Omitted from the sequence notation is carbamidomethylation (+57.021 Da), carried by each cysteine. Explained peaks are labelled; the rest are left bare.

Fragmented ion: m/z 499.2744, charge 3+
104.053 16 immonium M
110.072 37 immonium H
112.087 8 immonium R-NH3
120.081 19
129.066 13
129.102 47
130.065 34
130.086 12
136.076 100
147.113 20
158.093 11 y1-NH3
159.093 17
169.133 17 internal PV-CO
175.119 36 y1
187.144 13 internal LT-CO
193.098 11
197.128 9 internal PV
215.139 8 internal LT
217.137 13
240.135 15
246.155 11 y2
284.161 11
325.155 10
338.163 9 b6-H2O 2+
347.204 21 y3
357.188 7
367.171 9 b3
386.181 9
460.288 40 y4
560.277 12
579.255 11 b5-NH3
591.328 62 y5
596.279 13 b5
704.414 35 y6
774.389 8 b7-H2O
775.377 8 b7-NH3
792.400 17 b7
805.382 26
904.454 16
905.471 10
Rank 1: QTHQTPVIMLTAR (secure)
Modifications: none
Chemical formula: C64H110N20O19S
Theoretical neutral mass: 1494.7977 Da
Precursor mass error: +2.5 ppm
Explained intensity: 50%
Neutral mass: 1494.801 Da
Residues whose order the peaks leave open: Q1-H3, Q4-T5, P6-V7

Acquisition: Digestion: trypsin. Acquired with HCD fragmentation.